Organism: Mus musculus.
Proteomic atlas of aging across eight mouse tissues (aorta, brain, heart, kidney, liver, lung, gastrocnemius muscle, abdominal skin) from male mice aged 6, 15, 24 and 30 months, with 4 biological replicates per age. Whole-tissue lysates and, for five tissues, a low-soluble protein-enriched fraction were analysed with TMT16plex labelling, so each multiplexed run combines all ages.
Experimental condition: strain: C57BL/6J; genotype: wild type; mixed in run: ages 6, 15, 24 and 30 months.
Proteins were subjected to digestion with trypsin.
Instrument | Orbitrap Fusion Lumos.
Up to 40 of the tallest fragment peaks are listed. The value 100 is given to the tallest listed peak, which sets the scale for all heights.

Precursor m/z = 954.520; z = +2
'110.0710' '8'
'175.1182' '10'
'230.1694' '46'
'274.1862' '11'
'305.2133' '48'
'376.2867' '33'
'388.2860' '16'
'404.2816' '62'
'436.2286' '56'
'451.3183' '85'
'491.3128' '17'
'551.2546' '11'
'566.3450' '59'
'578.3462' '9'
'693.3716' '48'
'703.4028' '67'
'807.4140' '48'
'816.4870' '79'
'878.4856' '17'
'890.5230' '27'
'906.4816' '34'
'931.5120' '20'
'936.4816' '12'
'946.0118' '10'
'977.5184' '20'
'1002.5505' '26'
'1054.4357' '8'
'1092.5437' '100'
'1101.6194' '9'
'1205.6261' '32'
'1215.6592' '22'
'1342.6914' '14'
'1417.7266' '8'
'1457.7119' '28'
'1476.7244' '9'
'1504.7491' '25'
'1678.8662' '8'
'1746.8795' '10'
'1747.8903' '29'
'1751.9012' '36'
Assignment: (tmtpro)-VSSDNVADLHDK(tmtpro), 0.99
Modified residues: a TMTpro tag on the N-terminus and a TMTpro tag on K12
Chemical formula: C69[13C]14H136N18[15N]4O28
Monoisotopic mass: 1907.0246 Da
Explained intensity: 76%
Backbone bonds with an ion: 11 of 11
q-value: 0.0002
Protein: Proteasome subunit beta type-5 (Psmb5, O55234)
Order taken from the database: none
Identified fragments:
'110.0710' '8' [imm. H]
'175.1182' '10' [none]
'230.1694' '46' [none]
'274.1862' '11' [none]
'305.2133' '48' [cleaved tag]
'376.2867' '33' [a1]
'388.2860' '16' [none]
'404.2816' '62' [b1]
'436.2286' '56' [none]
'451.3183' '85' [y1]
'491.3128' '17' [b2]
'551.2546' '11' [none]
'566.3450' '59' [y2]
'578.3462' '9' [b3]
'693.3716' '48' [b4]
'703.4028' '67' [y3]
'807.4140' '48' [b5]
'816.4870' '79' [y4]
'878.4856' '17' [a6]
'890.5230' '27' [none]
'906.4816' '34' [b6]
'931.5120' '20' [y5]
'936.4816' '12' [none]
'946.0118' '10' [precursor-NH3²⁺]
'977.5184' '20' [b7]
'1002.5505' '26' [y6]
'1054.4357' '8' [none]
'1092.5437' '100' [b8]
'1101.6194' '9' [y7]
'1205.6261' '32' [b9]
'1215.6592' '22' [y8]
'1342.6914' '14' [b10]
'1417.7266' '8' [y10]
'1457.7119' '28' [b11]
'1476.7244' '9' [none]
'1504.7491' '25' [y11]
'1678.8662' '8' [none]
'1746.8795' '10' [none]
'1747.8903' '29' [none]
'1751.9012' '36' [none]